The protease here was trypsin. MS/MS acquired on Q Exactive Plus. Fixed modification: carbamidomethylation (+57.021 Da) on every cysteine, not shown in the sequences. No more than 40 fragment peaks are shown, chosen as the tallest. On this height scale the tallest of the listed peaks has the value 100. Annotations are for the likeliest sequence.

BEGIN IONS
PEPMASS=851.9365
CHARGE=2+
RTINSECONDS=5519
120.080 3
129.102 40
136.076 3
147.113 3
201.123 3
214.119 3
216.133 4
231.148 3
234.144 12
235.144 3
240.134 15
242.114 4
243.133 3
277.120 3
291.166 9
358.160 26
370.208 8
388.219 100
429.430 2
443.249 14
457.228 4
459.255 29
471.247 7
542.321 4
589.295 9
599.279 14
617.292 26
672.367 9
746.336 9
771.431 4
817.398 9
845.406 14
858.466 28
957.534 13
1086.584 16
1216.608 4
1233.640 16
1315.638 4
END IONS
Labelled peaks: 147.113 [y1], 234.144 [y2], 291.166 [y3], 388.219 [y4], 459.255 [y5], 672.367 [y7], 771.431 [y8], 858.466 [y9], 957.534 [y10], 1086.584 [y11], 1233.640 [y12], 617.292 [b5], 746.336 [b6], 845.406 [b7], 1315.638 [b12], 129.102 [y1-18], 216.133 [y2-18], 370.208 [y4-18], 1216.608 [y12-17], 599.279 [b5-18], 589.295 [a5], 214.119 [internal VN], 242.114 [internal PGS], 277.120 [internal FE], 120.080 [immonium F]
Interpretation: [-17.0265]-QTEKFEVSVNVAPGSK
Certainty: 0.99
Alternatives: n/a
Molecular formula: C75H119N19O26
Monoisotopic mass: 1701.8574 Da
Error: +0.6 ppm
Intensity explained: 80%
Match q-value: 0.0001